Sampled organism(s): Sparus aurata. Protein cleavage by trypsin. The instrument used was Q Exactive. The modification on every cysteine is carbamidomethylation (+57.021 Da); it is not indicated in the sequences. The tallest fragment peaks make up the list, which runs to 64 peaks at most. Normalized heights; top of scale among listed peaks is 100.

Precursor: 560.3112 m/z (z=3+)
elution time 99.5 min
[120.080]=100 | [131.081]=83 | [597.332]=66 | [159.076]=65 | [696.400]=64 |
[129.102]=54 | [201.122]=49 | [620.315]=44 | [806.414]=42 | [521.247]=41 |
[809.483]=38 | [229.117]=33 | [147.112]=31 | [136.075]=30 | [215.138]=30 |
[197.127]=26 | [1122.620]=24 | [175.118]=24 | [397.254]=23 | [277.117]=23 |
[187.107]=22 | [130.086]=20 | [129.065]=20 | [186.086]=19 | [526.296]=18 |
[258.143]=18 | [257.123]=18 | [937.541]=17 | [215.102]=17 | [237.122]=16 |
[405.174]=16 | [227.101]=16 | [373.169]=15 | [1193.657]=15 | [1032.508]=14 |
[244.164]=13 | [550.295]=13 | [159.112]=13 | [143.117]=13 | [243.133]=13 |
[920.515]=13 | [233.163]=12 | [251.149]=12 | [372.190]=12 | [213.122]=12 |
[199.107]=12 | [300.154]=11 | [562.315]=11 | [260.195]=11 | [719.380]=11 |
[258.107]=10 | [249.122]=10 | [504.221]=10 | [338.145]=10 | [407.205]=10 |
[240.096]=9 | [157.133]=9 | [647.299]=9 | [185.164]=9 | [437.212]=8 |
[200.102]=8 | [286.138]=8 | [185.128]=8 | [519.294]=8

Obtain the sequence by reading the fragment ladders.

The precursor's neutral mass is 1677.912 Da, given m/z 560.3112 and charge 3+.

y series, C-terminal residue first, counted from water plus a proton (19.018):
y1 147.112: +128.094 = K
y2 260.195: +113.083 = L/I
y3 397.254: +137.059 = H
y4 526.296: +129.042 = E
y5 597.332: +71.036 = A
y6 696.400: +99.068 = V
y7 809.483: +113.083 = L/I
y8 937.541: +128.058 = Q
y ion 1122.620: +185.079 = a gap that could be A + N, or G + Q
y ion 1193.657: +71.037 = A
Subtracting the last y ion from MH+: 485.26 = unidentified residues

b series from the N-terminal end, starting value H+ (1.007):
b2 159.076: +158.069 = a gap that could be A + S, or G + T
b3 258.143: +99.067 = V
b4 373.169: +115.026 = D

Across the two ladders, b 373.169 to the complement of y 1193.657: 113.10 = L/I

Together the steps give (158.069 Da)VDLA(185.079 Da)QLVAEHLK, with each open stretch written as its mass. L = Leu or Ile.

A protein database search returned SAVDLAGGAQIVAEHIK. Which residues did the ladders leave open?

Gap 158.069 -> SA (158.069)
Gap 185.079 -> GGA (185.080)
Whole peptide: calculated 1677.905 Da, measured 1677.912.

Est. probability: 0.99
Fragment matches: 147.112 is y(1); 260.195 is y(2); 397.254 is y(3); 526.296 is y(4); 597.332 is y(5); 696.400 is y(6); 809.483 is y(7); 937.541 is y(8); 1122.620 is y(11); 1193.657 is y(12); 159.076 is b(2); 258.143 is b(3); 373.169 is b(4); 129.102 is y(1)-H2O; 130.086 is y(1)-NH3; 920.515 is y(8)-NH3; 131.081 is a(2); 186.086 is int. AGG; 257.123 is int. GAQ; 286.138 is int. AVD; 300.154 is int. DLA; 338.145 is int. AEH; 437.212 is int. VAEH